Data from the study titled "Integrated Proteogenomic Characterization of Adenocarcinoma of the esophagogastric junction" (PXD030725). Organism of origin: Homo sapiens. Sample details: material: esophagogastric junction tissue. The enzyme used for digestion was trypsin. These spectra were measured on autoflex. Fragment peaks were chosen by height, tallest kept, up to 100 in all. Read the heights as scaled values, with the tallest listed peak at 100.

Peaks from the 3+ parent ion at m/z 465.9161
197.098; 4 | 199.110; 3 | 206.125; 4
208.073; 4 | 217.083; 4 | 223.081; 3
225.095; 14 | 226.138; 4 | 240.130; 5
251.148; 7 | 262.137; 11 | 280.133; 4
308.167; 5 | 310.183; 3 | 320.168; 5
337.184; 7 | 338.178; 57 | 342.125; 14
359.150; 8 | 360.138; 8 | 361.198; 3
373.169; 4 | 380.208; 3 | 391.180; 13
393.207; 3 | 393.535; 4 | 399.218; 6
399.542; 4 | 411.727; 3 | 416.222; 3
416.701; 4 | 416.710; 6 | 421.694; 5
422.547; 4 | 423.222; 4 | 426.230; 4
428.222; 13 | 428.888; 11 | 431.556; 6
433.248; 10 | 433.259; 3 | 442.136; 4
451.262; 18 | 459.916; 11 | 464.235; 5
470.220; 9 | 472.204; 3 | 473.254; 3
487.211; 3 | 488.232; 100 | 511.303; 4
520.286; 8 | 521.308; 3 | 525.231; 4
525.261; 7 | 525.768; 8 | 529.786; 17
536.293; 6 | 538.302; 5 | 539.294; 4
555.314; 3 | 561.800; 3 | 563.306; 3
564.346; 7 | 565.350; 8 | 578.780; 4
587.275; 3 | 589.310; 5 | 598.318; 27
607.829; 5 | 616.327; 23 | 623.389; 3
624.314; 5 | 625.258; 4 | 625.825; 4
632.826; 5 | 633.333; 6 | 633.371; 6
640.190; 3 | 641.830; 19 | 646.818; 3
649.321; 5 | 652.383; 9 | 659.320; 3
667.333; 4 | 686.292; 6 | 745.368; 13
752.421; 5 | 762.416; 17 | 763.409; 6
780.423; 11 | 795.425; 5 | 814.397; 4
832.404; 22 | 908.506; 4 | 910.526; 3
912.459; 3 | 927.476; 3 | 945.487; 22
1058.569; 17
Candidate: LSHLLSEKPEDK 99%
Mods: none
Calculated monoisotopic mass: 1394.7405 Da
Explained intensity: 65%
Cleavages seen: 10 of 11
Protein match: FAST kinase domain-containing protein 4 (TBRG4, Q969Z0)
Protein positions: 107-118
Species: Homo sapiens
Precursor neutral mass: 1394.726 Da
Residues the ladder does not order: D11-K12
Annotated peaks: 217.083 is internal-SE, 225.095 is internal-SH, 226.138 is b4^2, 251.148 is internal-HL, 262.137 is y2, 310.183 is a3, 320.168 is b3-H2O, 338.178 is b3, 342.125 is internal-PED, 373.169 is y3-H2O, 391.180 is y3, 416.710 is y7^2, 428.222 is y11^3, 433.259 is b4-H2O, 451.262 is b4, 459.916 is p-H2O^3, 464.235 is y8-H2O^2, 470.220 is y4-H2O, 473.254 is y8^2, 488.232 is y4, 529.786 is y9^2, 564.346 is b5, 589.310 is y10-H2O^2, 598.318 is y10^2, 616.327 is y5, 632.826 is y11-H2O^2, 633.333 is y11-H2O^2 isotope, 633.371 is b6-H2O, 641.830 is y11^2, 745.368 is y6, 752.421 is a7, 762.416 is b7-H2O, 780.423 is b7, 814.397 is y7-H2O, 832.404 is y7, 908.506 is b8, 927.476 is y8-H2O, 945.487 is y8, 1058.569 is y9